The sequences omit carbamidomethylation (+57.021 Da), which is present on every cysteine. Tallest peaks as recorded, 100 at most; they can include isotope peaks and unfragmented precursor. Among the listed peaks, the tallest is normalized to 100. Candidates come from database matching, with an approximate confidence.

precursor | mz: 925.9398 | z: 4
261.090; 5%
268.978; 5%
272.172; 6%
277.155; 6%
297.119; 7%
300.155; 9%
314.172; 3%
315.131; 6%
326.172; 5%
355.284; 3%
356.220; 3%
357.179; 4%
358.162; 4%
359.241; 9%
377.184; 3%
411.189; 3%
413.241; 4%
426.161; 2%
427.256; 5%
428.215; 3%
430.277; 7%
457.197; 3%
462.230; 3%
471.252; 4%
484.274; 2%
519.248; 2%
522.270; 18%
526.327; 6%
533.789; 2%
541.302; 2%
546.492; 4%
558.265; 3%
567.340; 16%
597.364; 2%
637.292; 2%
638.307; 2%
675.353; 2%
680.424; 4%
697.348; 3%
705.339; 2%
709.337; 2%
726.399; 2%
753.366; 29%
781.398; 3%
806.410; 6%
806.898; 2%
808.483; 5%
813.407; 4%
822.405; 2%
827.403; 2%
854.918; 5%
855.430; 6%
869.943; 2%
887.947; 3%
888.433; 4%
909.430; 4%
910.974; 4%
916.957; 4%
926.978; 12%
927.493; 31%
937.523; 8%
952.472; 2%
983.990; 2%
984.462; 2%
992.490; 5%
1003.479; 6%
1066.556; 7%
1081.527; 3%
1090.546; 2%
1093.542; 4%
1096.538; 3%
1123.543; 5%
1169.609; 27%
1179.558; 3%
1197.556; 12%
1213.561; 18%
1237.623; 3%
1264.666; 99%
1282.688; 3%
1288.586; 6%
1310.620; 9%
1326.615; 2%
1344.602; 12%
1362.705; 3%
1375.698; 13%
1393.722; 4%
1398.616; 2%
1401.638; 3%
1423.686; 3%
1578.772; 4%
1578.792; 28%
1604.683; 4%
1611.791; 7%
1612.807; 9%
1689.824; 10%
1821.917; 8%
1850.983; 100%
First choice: LLEAVAENDEEMMELYLEGQEPTEEQLHAAIR
Estimated probability: 0.99
Other possibilities: none found
Mods: none
Molecular formula: C158H250N40O58S2
Monoisotopic mass: 3699.7284 Da
Explained intensity: 44%
Cleavages seen: 20 of 31
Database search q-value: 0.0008
Order not fixed by the main ion series: L1-E3, N8-E11, M13-E14, L17-E18, G19-Q20, P22-T23, A30-R32
Peak identities:
1264.666 → y11
1578.792 → y14
1213.561 → b11
567.340 → y5
1375.698 → y12-H2O
1344.602 → b12
1689.824 → y15-H2O
359.241 → y3
300.155 → internal EAV
937.523 → y8
1066.556 → y9
430.277 → y4
297.119 → internal AEN-H2O
315.131 → internal AEN
277.155 → internal LY
526.327 → b5
261.090 → internal EM
808.483 → y7
992.490 → y17^2
427.256 → b4
413.241 → internal LEAV
1604.683 → b14
680.424 → y6
910.974 → y16^2
1393.722 → y12
356.220 → b3
314.172 → internal LEA
781.398 → y14-NH3^2
457.197 → internal EPTE
697.348 → y12^2
428.215 → internal LEGQ
983.990 → y17-NH3^2
1326.615 → b12-H2O
726.399 → b7
597.364 → b6
533.789 → y9^2

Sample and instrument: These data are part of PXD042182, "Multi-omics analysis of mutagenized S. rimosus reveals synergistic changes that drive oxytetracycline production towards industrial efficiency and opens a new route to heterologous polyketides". The sample analysed here came from Streptomyces rimosus subsp. rimosus. The peptides come from proteins digested with trypsin. Measured on Q Exactive HF. Processing: isotope clusters collapsed and converted to charge 1; other peaks left as measured.